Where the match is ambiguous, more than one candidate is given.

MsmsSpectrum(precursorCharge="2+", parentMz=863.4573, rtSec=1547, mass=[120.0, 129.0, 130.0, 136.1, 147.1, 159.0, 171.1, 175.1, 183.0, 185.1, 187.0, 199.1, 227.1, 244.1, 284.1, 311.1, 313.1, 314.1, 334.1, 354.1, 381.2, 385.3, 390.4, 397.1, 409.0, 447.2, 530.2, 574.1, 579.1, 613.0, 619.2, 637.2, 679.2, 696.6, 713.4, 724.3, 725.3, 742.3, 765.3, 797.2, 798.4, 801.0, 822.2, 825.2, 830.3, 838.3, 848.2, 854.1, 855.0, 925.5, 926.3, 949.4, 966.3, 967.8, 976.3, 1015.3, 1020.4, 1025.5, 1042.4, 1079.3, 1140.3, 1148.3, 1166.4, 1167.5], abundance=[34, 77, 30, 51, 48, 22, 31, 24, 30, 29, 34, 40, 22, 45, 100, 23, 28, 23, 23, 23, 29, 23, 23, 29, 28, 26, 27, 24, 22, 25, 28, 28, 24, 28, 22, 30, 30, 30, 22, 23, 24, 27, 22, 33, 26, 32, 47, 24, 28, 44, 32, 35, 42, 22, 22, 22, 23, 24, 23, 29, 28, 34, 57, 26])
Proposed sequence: GLIIYSLQNSPTEYK
Est. probability: 0.99
Formula: C79H124N18O25; Calculated monoisotopic mass: 1724.8985 Da; Precursor mass error: +0.9 ppm; Intensity explained: 32%; Backbone bonds with an ion: 10 of 14; From protein: Protein Rae1 (Rae1, Q9W2E7); Protein's organism: Drosophila melanogaster; Observed mass: 1724.900 Da; Residues whose order the peaks leave open: G1-L2, P11-Y14
Peaks accounted for: b3 at 284.1 | y1-H2O at 129.0 | y10 at 1166.4 | immonium Y at 136.1 | y1 at 147.1 | y8 at 966.3 | y7 at 838.3 | b2 at 171.1 | b7-H2O at 742.3 | y6 at 724.3 | y9 at 1079.3 | b4 at 397.1 | y5 at 637.2 | y5-H2O or a6 at 619.2 | y10 M+1 at 1167.5

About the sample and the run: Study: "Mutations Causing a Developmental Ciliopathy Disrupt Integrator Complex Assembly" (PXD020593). The study covers Drosophila melanogaster and Homo sapiens. Conditions of this sample: strain: S2. Digestion of the proteins employed trypsin. Data were collected on Orbitrap Fusion. Fragment tolerance: 0.5 m/z.